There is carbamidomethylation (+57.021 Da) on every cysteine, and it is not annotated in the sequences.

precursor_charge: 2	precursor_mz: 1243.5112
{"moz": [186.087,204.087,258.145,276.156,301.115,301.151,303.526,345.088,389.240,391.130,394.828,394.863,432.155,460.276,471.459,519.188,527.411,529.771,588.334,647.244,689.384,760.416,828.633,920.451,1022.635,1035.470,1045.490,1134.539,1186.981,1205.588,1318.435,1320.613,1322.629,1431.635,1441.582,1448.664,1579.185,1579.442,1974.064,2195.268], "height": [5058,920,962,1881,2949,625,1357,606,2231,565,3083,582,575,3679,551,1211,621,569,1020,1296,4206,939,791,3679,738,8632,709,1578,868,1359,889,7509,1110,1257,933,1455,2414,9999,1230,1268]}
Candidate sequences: {"NADMSEDM(ox)QQDAVDCATQALEK": 0.99}
Monoisotopic mass: 2485.0043 Da | Backbone bonds with an ion: 16 of 21 | Species: Schistosoma mansoni | Neutral mass: 2485.008 Da
Fragment annotation: 186.087 b2, 258.145 y2-H2O, 276.156 y2, 301.115 b3, 301.151 int. ATQ, 389.240 y3, 391.130 int. DM(ox)Q, 432.155 b4, 460.276 y4, 519.188 b5, 588.334 y5, 689.384 y6, 760.416 y7, 920.451 y8, 1035.470 y9, 1134.539 y10, 1205.588 y11, 1320.613 y12, 1431.635 y13-NH3, 1448.664 y13

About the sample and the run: Material from Schistosoma mansoni was analysed. Conditions of this sample: material: esophageal fragment; time: adult, 45 days after mouse infection. Digestion was done with trypsin.